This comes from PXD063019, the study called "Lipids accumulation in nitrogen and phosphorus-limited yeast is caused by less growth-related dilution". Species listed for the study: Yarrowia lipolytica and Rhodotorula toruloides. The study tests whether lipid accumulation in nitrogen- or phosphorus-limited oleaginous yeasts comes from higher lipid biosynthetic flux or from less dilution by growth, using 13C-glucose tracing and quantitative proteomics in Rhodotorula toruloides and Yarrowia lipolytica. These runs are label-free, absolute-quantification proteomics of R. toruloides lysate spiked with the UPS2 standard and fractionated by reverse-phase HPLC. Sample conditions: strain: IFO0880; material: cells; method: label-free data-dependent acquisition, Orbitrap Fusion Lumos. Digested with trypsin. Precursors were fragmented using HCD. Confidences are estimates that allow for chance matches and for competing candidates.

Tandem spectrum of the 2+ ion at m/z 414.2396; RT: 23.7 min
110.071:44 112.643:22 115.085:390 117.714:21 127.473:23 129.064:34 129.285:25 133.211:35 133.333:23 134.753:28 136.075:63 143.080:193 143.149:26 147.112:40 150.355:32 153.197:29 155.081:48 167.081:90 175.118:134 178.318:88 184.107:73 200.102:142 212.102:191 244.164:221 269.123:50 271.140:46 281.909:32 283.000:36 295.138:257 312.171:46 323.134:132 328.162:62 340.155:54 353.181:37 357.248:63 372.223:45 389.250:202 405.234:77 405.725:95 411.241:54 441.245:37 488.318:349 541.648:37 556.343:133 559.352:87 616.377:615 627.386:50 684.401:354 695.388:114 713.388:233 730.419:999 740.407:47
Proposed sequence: PNGAVTIR
Est. probability: 0.99
Close rivals: none close
Mass error: -1.8 ppm
Matched intensity: 53%
Observed mass: 826.465 Da
Termini: one end was not made by the enzyme
Order not shown by the fragments: T6-I7
Interpreted peaks: [(175.118, "y1+ +R"), (389.250, "y3+ +TI"), (488.318, "y4+ +V"), (559.352, "y5+ +A"), (616.377, "y6+ +G"), (730.419, "y7+ +N"), (212.102, "b2+ +PN"), (269.123, "b3+ +G"), (340.155, "b4+ +A"), (372.223, "y3-NH3+"), (713.388, "y7-NH3+"), (323.134, "b4-NH3+"), (184.107, "a2+"), (405.234, "p-H2O++"), (405.725, "p-NH3++"), (129.064, "int GA")]